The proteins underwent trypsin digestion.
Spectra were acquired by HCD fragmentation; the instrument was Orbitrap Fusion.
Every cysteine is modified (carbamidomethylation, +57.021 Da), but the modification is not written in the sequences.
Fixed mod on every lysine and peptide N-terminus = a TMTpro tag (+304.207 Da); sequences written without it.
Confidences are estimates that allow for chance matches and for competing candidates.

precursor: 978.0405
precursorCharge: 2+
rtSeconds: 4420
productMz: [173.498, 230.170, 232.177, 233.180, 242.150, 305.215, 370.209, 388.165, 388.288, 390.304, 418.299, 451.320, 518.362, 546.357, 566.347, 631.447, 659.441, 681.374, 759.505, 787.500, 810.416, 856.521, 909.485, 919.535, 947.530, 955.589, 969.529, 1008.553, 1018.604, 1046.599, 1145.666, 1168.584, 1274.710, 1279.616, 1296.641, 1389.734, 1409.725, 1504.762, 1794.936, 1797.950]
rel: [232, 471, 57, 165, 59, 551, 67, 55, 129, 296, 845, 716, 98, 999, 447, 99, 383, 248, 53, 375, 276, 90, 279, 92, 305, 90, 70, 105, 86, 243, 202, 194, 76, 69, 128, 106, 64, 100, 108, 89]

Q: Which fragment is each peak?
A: {"451.32": "y_1", "566.35": "y_2", "681.37": "y_3", "810.42": "y_4", "909.49": "y_5", "1008.55": "y_6", "1168.58": "y_7", "1296.64": "y_8", "1409.73": "y_9", "418.30": "b_1", "546.36": "b_2", "659.44": "b_3", "787.50": "b_4", "947.53": "b_5", "1046.60": "b_6", "1145.67": "b_7", "1274.71": "b_8", "1389.73": "b_9", "1504.76": "b_10", "1279.62": "y_8-NH3", "390.30": "a_1", "518.36": "a_2", "631.45": "a_3", "759.51": "a_4", "919.54": "a_5", "1018.60": "a_6", "969.53": "p-NH3^2", "242.15": "int QI", "370.21": "int QIQ", "388.17": "int QCV", "305.22": "whole tag"}

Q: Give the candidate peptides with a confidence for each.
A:
1. LQIQCVVEDDK - 0.99

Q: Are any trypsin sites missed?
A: No missed sites.

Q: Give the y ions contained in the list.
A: y1, y2, y3, y4, y5, y6, y7, y8 and y9.

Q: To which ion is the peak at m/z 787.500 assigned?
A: The annotation at m/z 787.500 is b_4, which stands for the first 4 residues (LQIQ), charge 1+.